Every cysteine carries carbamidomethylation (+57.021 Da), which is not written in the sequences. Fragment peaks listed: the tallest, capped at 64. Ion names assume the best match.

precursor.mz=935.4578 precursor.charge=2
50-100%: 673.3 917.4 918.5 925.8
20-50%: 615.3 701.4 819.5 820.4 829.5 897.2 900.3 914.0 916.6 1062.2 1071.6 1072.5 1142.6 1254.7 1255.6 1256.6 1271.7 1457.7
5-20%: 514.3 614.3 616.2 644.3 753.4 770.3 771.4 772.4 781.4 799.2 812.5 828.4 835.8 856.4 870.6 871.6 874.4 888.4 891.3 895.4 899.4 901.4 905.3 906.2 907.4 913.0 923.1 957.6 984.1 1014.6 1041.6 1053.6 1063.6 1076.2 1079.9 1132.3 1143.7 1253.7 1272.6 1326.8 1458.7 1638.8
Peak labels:
644.3 y6
701.4 y7
772.4 y8
829.5 y9
957.6 y11
1014.6 y12
1071.6 y13
1142.6 y14
1271.7 y15
1457.7 y17
835.8 y20^2
799.2 b10
856.4 b11
1041.6 b14
1638.8 b21
1053.6 y13-18
781.4 b10-18
895.4 b12-18
771.4 a10
828.4 a11
1072.5 y13 isotope
1143.7 y14 isotope
1272.6 y15 isotope
1458.7 y17 isotope
Interpretation: AGAGGVGEEAGGGAGAGGELLGR, confident
Modifications: none; Elemental formula: C75H124N26O30; Calculated monoisotopic mass: 1868.8977 Da; Mass error: +1.8 ppm; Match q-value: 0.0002; Source protein: Fumarylacetoacetase (CHLRE_17g732802v5, A0A2K3CR34); Observed mass: 1868.901 Da

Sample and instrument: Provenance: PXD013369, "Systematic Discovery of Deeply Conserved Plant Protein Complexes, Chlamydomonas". Species of origin: Chlamydomonas reinhardtii. Native lysis (liquid N2 grinding, freeze-thaw, NP40 buffer, sonication) or CelLytic PN nuclear extraction; SEC (BioSep-SEC-s4000) or mixed-bed ion exchange (PolyWAX-PolyWAX-PolyCAT); trypsin digestion (SP3 or in solution); C18 desalting; 75 min topspeed CID LC-MS/MS on Orbitrap Fusion or Fusion Lumos. Sample details: run type: fraction series; material: whole cells; fraction: 50. The proteins were cleaved with trypsin. For these spectra the fragmentation method was CID. The fragment scans are low resolution (about ±0.5 m/z).